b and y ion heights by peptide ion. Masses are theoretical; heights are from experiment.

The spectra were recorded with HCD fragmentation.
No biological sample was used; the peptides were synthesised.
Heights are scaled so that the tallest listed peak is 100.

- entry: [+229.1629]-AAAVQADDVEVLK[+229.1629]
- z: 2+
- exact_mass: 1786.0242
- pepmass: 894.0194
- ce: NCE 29
mass/charge,height,annotation
301.207,43,b1
372.244,52,b2
376.276,84,y1
443.282,81,b3
489.360,61,y2
542.350,100,b4
588.428,43,y3
670.409,57,b5
717.471,35,y4
741.446,32,b6
816.539,69,y5
856.473,62,b7
931.566,61,y6
971.500,73,b8
1046.593,33,y7
1070.568,26,b9
1117.630,45,y8
1199.611,41,b10
1245.689,63,y9
1298.679,38,b11
1344.757,41,y10
1411.763,39,b12
1415.794,27,y11
1486.831,32,y12
$$$$

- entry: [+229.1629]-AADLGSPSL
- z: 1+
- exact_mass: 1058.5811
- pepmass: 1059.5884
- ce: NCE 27
mass/charge,height,annotation
301.207,9,b1
316.187,9,y3
372.244,12,b2
403.219,2,y4
487.271,57,b3
600.355,31,b4
657.377,26,b5
744.409,100,b6
759.388,2,y8
841.462,2,b7
928.494,11,b8
$$$$

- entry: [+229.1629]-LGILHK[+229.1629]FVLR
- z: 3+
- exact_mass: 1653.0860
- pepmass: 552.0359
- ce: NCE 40
mass/charge,height,annotation
175.119,100,y1
288.203,14,y2
343.254,34,b1
382.255,21,b5++
387.271,8,y3
400.276,27,b2
446.303,9,y5++
513.360,46,b3
514.832,16,y6++
534.340,19,y4
560.884,27,b6++
571.374,16,y7++
626.444,58,b4
627.916,4,y8++
634.418,26,b7++
656.427,39,y9++
683.952,19,b8++
740.494,20,b9++
763.503,14,b5
891.598,17,y5
1028.657,13,y6
1141.741,11,y7
1267.829,6,b7
1311.846,5,y9
$$$$

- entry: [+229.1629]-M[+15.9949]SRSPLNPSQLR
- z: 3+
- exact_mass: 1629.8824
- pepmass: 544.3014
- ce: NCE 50
mass/charge,height,annotation
175.119,100,y1
288.203,13,y2
300.677,3,y5++
310.673,2,b3++
354.189,3,b4++
377.206,4,b1
416.262,12,y3
459.257,5,b6++
462.767,4,y8++
464.238,2,b2
503.294,18,y4
516.279,3,b7++
584.333,19,y10++
600.346,61,y5
627.849,7,y11++
714.389,24,y6
827.473,10,y7
924.526,28,y8
1011.558,12,y9
$$$$

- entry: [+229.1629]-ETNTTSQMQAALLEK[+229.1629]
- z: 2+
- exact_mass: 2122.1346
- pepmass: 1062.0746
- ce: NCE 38
mass/charge,height,annotation
359.213,48,b1
376.276,100,y1
460.260,20,b2
505.318,42,y2
574.303,29,b3
618.402,42,y3
675.351,28,b4
731.486,21,y4
776.399,21,b5
802.524,31,y5
863.431,25,b6
873.561,37,y6
991.489,39,b7
1122.530,19,b8
1250.588,23,b9
1321.625,20,b10
1392.663,22,b11
$$$$

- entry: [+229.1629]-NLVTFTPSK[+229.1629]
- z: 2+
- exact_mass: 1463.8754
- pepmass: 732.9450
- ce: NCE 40
mass/charge,height,annotation
344.213,100,b1
376.276,27,y1
457.297,72,b2
463.308,8,y2
556.366,38,b3
560.361,71,y3
657.413,21,b4
661.408,17,y4
804.482,8,b5
808.477,7,y5
905.529,6,b6
909.524,9,y6
1008.593,3,y7
$$$$

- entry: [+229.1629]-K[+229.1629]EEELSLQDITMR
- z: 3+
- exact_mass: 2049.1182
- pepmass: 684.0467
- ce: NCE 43
mass/charge,height,annotation
175.119,100,y1
294.218,15,b1++
306.159,12,y2
358.739,39,b2++
407.207,14,y3
423.260,37,b3++
487.782,87,b4++
520.291,90,y4
544.324,41,b5++
587.428,14,b1
587.840,68,b6++
644.382,17,b7++
708.411,10,b8++
716.471,8,b2
763.377,16,y6
765.924,44,b9++
845.513,6,b3
876.461,9,y7
938.511,5,b12++
963.493,16,y8
974.556,12,b4
1076.577,10,y9
1087.640,6,b5
1174.672,5,b6
1205.620,6,y10
1334.662,4,y11
1463.705,2,y12
$$$$

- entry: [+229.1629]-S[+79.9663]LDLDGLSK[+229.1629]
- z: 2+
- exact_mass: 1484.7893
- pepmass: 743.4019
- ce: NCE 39
mass/charge,height,annotation
317.210,17,y4++
376.276,47,y1
397.169,23,b1
463.308,45,y2
545.321,34,y8++
576.392,10,y3
625.280,16,b3
633.413,100,y4
738.364,3,b4
748.440,24,y5
853.391,9,b5
861.524,35,y6
976.551,13,y7
1089.635,11,y8
$$$$

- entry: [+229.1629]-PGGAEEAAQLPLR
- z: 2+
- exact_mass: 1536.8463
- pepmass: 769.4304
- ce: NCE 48
mass/charge,height,annotation
175.119,100,y1
288.203,6,y2
327.223,2,b1
384.244,16,b2
385.256,54,y3
441.266,32,b3
498.340,15,y4
512.303,39,b4
626.398,5,y5
641.346,55,b5
697.436,6,y6
768.473,15,y7
770.388,78,b6
841.425,48,b7
897.515,10,y8
912.462,19,b8
1040.521,7,b9
1154.616,2,y11
1211.638,3,y12
$$$$

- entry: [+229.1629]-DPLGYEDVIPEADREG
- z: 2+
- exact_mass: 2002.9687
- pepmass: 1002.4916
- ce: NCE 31
mass/charge,height,annotation
345.197,100,b1
361.183,30,y3
442.250,4,b2
476.210,2,y4
547.247,13,y5
555.334,10,b3
612.355,8,b4
676.290,2,y6
773.342,31,y7
775.419,6,b5
830.397,4,y15++
886.427,8,y8
900.454,5,b14++
904.461,6,b6
964.976,4,b15++
985.495,25,y9
1019.488,26,b7
1100.522,7,y10
1118.557,12,b8
1229.564,5,y11
1231.641,17,b9
1392.628,2,y12
1449.649,6,y13
1457.736,2,b11
1562.733,1,y14
1643.800,2,b13
1659.786,20,y15
$$$$

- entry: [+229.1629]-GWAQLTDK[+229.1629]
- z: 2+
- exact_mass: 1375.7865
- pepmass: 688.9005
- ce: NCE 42
mass/charge,height,annotation
287.192,78,b1
376.276,100,y1
473.271,56,b2
491.303,18,y2
544.308,46,b3
592.350,25,y3
672.367,56,b4
705.434,15,y4
785.451,13,b5
833.493,6,y5
886.498,5,b6
904.530,8,y6
1001.525,10,b7
1090.609,1,y7
$$$$

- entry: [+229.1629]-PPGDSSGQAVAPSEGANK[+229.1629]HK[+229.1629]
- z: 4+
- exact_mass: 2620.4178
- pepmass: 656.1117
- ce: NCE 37
mass/charge,height,annotation
376.276,6,y1
475.945,21,y9+++
481.297,3,b3
492.821,3,y4++
499.624,5,y10+++
513.335,3,y2
528.340,3,y5++
556.851,14,y6++
596.324,12,b4
621.372,6,y7++
664.888,11,y8++
683.356,12,b5
713.414,100,y9++
748.933,38,y10++
770.388,12,b6
798.467,14,y11++
827.410,9,b7
833.986,6,y12++
955.468,10,b8
1026.505,15,b9
1196.611,4,b11
$$$$

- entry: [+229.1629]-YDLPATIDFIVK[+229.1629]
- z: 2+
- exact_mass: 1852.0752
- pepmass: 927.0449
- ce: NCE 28
mass/charge,height,annotation
376.276,46,y1
393.234,18,b1
475.344,25,y2
508.260,100,b2
588.428,9,y3
616.876,3,y9++
621.345,79,b3
673.418,2,y10++
718.397,4,b4
735.497,38,y4
789.434,9,b5
850.524,12,y5
890.482,8,b6
963.608,6,y6
1003.566,7,b7
1064.655,5,y7
1118.593,25,b8
1135.692,3,y8
1232.745,46,y9
1265.661,5,b9
1345.829,22,y10
1378.746,7,b10
1460.856,6,y11
1477.814,8,b11
$$$$

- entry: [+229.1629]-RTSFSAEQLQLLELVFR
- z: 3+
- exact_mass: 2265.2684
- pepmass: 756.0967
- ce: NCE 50
mass/charge,height,annotation
175.119,100,y1
193.639,5,b1++
244.163,2,b2++
287.679,12,b3++
322.187,28,y2
361.213,7,b4++
386.271,21,b1
404.729,32,b5++
421.256,20,y3
440.248,20,b6++
487.319,2,b2
504.769,45,b7++
534.340,37,y4
568.799,28,b8++
574.351,8,b3
625.341,7,b9++
663.382,18,y5
689.370,4,b10++
721.419,9,b4
776.466,23,y6
808.451,23,b5
879.489,18,b6
889.551,14,y7
1008.531,41,b7
1017.609,6,y8
1130.693,3,y9
1136.590,11,b8
$$$$